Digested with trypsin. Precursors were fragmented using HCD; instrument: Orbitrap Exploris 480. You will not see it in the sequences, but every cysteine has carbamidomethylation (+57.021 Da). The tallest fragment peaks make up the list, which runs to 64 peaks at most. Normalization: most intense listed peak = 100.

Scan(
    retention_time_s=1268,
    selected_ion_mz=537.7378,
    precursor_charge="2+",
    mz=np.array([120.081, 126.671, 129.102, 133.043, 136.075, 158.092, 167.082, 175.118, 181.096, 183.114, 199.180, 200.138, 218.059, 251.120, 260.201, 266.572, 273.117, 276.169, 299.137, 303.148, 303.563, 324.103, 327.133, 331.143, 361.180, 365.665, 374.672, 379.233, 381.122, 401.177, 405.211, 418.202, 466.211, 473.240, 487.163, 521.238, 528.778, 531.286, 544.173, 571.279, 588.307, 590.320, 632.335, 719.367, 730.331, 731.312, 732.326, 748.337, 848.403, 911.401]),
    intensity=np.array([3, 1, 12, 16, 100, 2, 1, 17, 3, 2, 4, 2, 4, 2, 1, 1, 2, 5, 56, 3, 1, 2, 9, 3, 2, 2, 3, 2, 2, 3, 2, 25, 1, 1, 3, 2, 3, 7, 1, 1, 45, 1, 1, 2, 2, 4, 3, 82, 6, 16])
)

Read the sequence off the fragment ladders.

Given a precursor m/z of 537.7378 and a charge of 2+, the neutral mass equals 1073.461 Da.

y ladder from the C-terminus, baseline water + proton = 19.018:
y1 175.118: +156.100 = R
y? 361.180: +186.062 = possibly W, or A + D, or E + G (order not shown)
y? 418.202: +57.022 = G
y? 531.286: +113.084 = L/I
y? 588.307: +57.021 = G
y? 748.337: +160.030 = C(+57.02)
y? 911.401: +163.064 = Y
Step from the last y ion to MH+: 163.07 = Y

We read the b series from the N-terminus, starting from a proton (1.007):
b2 327.133: +326.126 = perhaps Y + Y
b3 487.163: +160.030 = C(+57.02)

These steps get as far as YYCGLG<gap 186.062>R, leaving the gaps open. Each L may be isoleucine.

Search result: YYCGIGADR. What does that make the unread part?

AD accounts for the 186.062 gap (calc. 186.064).
Total: 1073.460 Da calculated, 1073.461 Da from the precursor.

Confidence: firm
Labelled peaks:
y1 175.118
y3 361.180
y4 418.202
y5 531.286
y6 588.307
y7 748.337
y7 2+ 374.672
y8 911.401
b2 327.133
b3 487.163
y1-NH3 158.092
y2-NH3 273.117
y4-NH3 401.177
y6-NH3 571.279
y7-H2O 730.331
y7-NH3 731.312
y7-H2O 2+ 365.665
a2 299.137
int(CG) 218.059
int(YC) 324.103
int(CGI) 331.143
int(YCG) 381.122
imm C(cam) 133.043
imm Y 136.075